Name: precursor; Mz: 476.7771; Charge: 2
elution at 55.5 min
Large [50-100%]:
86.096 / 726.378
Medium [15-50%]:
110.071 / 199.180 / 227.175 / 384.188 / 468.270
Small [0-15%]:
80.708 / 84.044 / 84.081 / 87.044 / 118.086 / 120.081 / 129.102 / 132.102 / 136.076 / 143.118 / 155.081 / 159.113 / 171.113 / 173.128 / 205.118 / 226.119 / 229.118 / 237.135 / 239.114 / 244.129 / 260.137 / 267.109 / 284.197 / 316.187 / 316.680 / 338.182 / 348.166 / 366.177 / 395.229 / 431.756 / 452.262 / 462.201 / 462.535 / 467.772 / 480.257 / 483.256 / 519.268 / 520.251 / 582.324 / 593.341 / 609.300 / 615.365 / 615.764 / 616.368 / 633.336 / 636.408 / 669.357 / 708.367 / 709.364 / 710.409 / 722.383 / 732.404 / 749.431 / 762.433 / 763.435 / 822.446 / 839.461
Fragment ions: Imm-E-H2O 84.044; Imm-L/I 86.096; Imm-H 110.071; y_1 118.086; internal LG-CO 143.118; internal LG 171.113; a_2 199.180; internal GSV-H2O 226.119; b_2 227.175; y_2-H2O 229.118; internal VH 237.135; internal HE-CO 239.114; internal GSV 244.129; internal HE 267.109; b_3 284.197; y_3-H2O 366.177; y_3 384.188; precursor-H2O^2+ 467.772; y_4 483.256; y_5 582.324; y_6 669.357; y_7-H2O 708.367; y_7 726.378; y_8 839.461
Peptide call: LLGSVVHEV
Reliability: high
Also possible: none in contention
Molecular formula: C43H73N11O13
Monoisotopic mass: 951.5389 Da
Precursor mass error: +0.8 ppm
Intensity explained: 68%
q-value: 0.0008
Protein: Transport and Golgi organization protein 6 homolog (TANGO6, Q9C0B7)
Position in protein: 991-999
Species: Homo sapiens
Observed mass: 951.540 Da
Order not shown by the fragments: H7-E8

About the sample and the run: The material is from Homo sapiens. Sample details: run type: fraction series; strain: SK-N-MC expressing HLA-A*02:01; material: cells; health: Ewing sarcoma; treatment: interferon gamma; dose: 100 IU/mL; time: 24 h; extract: HLA class I peptides (bb7.2 immunoprecipitation); fraction: 10. The analysis was done without digesting the sample with a protease. Fragmentation: HCD; instrument: Orbitrap Fusion.